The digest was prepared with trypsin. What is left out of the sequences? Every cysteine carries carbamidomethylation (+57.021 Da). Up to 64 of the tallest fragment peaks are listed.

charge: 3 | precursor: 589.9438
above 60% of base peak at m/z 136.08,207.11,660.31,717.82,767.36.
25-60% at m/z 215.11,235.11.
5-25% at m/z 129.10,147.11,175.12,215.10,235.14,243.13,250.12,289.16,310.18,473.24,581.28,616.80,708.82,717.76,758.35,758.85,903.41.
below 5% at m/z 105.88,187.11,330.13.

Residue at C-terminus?
Arginine, symbol R.

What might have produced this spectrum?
{"AYVDSASEEEIRENR": "99%"}

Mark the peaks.
136.08 → immonium Y
175.12 → y1
207.11 → a2
235.11 → b2
243.13 → EI internal
289.16 → y2
473.24 → y7 2+
581.28 → y9 2+
616.80 → y10 2+
660.31 → y11 2+
708.82 → y12-H2O 2+
717.82 → y12 2+
758.35 → y13-H2O 2+
758.85 → y13-NH3 2+
767.36 → y13 2+

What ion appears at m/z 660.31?
Ion y11 2+ is the peak at m/z 660.31: the last 11 residues (SASEEEIRENR), charge 2+.

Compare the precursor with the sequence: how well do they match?
Expected m/z 589.9430; deviation +1.4 ppm.

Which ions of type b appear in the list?
b2.